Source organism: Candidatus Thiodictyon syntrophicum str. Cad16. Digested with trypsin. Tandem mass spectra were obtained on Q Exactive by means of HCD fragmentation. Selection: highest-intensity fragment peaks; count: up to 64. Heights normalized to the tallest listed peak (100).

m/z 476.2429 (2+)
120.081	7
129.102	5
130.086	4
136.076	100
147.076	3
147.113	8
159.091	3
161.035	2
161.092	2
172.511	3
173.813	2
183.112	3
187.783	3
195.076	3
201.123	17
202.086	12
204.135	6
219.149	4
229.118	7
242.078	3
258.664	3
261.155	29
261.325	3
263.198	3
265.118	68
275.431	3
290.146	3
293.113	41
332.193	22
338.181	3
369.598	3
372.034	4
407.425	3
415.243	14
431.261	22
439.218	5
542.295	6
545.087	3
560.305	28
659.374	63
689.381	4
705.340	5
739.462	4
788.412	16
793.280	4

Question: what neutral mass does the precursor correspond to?
Subtract 1.00728 from the m/z and multiply the result by 2: 950.471 Da.

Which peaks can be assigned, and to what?
y1 (147.113); y2 (204.135); y3 (261.155); y4 (332.193); y5 (431.261); y6 (560.305); y7 (659.374); y8 (788.412); b2 (293.113); y1-H2O (129.102); y1-NH3 (130.086); y6-H2O (542.295); a2 (265.118); int(EV-CO) (201.123); int(EV) (229.118); Y immonium (136.076)

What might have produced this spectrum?
YEVEVAGGK (prob. 99%)

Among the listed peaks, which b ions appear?
b2.

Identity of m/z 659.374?
The ion observed at m/z 659.374 is y7. It represents the last 7 residues (VEVAGGK), charge 1+.